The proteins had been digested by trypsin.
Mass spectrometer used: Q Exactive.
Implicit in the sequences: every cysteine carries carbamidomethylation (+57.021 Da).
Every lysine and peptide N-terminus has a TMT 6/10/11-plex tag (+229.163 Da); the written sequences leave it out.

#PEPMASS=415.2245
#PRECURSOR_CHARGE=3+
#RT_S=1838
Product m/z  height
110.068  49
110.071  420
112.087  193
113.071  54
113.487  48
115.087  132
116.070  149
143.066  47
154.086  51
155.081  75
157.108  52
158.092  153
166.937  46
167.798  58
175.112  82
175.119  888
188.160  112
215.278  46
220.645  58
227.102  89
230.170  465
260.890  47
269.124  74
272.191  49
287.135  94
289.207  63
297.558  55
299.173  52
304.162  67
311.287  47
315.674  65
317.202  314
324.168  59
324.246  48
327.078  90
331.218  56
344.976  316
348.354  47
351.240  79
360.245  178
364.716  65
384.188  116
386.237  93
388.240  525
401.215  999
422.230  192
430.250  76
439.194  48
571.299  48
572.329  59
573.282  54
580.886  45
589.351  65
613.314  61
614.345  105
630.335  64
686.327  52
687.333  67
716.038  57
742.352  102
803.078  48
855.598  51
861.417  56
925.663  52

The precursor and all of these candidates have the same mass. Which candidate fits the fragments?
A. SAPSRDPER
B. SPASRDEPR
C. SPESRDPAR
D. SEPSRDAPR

A, namely SAPSRDPER. Matched b and y ions: 8 for A, 6 for B, 4 for C and 4 for D.

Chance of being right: 99%
What each peak is: {"175.12": "y1", "304.16": "y2", "401.22": "y3", "317.20": "b1", "388.24": "b2", "572.33": "b4", "364.72": "b5^2", "422.23": "b6^2", "157.11": "y1-H2O", "158.09": "y1-NH3", "287.14": "y2-NH3", "384.19": "y3-NH3", "742.35": "y6-NH3", "289.21": "a1", "360.25": "a2", "227.10": "internal-PE", "112.09": "immonium R-NH3", "230.17": "intact tag"}